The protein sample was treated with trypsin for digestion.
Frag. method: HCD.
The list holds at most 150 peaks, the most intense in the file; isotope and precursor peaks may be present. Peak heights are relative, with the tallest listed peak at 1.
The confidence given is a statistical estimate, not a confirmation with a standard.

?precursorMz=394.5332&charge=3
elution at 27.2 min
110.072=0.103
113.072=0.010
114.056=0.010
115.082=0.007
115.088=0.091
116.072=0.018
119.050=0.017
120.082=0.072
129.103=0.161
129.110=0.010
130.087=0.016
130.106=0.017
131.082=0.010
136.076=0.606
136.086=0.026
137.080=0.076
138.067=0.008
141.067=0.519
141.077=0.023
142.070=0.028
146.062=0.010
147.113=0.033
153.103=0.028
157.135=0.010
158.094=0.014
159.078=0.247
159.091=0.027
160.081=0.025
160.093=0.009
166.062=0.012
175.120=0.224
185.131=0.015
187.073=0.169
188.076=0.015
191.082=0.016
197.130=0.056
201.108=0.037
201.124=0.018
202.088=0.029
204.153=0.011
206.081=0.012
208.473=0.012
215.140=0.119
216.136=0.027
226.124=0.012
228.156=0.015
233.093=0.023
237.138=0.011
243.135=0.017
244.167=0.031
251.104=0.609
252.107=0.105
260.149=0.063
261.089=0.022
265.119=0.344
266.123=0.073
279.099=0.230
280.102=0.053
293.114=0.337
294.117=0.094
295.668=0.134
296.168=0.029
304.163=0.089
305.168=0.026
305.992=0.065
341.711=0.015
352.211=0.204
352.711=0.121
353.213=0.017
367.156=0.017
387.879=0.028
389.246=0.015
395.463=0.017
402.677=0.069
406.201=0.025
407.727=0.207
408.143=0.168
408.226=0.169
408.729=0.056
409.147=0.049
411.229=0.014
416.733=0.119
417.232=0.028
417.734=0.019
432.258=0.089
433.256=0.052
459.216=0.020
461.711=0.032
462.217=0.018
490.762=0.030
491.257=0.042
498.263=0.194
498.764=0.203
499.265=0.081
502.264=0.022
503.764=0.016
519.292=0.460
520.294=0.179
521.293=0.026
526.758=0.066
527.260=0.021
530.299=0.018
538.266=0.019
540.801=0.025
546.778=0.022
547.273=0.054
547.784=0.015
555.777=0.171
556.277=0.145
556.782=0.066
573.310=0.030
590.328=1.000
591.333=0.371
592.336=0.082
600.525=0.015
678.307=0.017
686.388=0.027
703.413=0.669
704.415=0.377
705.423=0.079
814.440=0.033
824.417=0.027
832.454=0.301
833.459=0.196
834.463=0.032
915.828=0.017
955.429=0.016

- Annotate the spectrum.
  175.120 = y1 +R | 304.163 = y2 +E | 432.258 = y3 +K | 519.292 = y4 +S | 260.149 = y4²⁺ | 590.328 = y5 +A | 295.668 = y5²⁺ | 703.413 = y6 +I | 352.211 = y6²⁺ | 832.454 = y7 +E | 416.733 = y7²⁺ | 498.263 = y8²⁺ +Y | 555.777 = y9²⁺ +D | 187.073 = b2 +AD | 158.094 = y1-NH3 | 502.264 = y4-NH3 | 686.388 = y6-NH3 | 814.440 = y7-H2O | 407.727 = y7-H2O²⁺ | 546.778 = y9-H2O²⁺ | 159.078 = a2 | 157.135 = int. IA-CO | 185.131 = int. IA | 215.140 = int. EI-CO | 216.136 = int. SK | 243.135 = int. EI | 251.104 = int. DY-CO | 265.119 = int. YE-CO | 279.099 = int. DY | 293.114 = int. YE | 406.201 = int. YEI | 408.143 = int. DYE | 136.076 = imm Y | 137.080 = imm Y iso1 | 160.081 = a2 iso1 | 188.076 = b2 iso1 | 252.107 = int. DY-CO iso1 | 266.123 = int. YE-CO iso1 | 280.102 = int. DY iso1 | 294.117 = int. YE iso1 | 296.168 = y5²⁺ iso1 | 305.168 = y2 iso1 | 352.711 = y6²⁺ iso1 | 353.213 = y6²⁺ iso2 | 408.226 = y7-H2O²⁺ iso1 | 408.729 = y7-H2O²⁺ iso2 | 409.147 = int. DYE iso1 | 417.232 = y7²⁺ iso1 | 417.734 = y7²⁺ iso2 | 498.764 = y8²⁺ iso1 | 499.265 = y8²⁺ iso2 | 520.294 = y4 iso1 | 521.293 = y4 iso2 | 556.277 = y9²⁺ iso1 | 556.782 = y9²⁺ iso2 | 591.333 = y5 iso1 | 592.336 = y5 iso2 | 704.415 = y6 iso1 | 705.423 = y6 iso2 | 833.459 = y7 iso1 | 834.463 = y7 iso2

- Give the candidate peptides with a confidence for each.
  ADYEIASKER
How sure: secure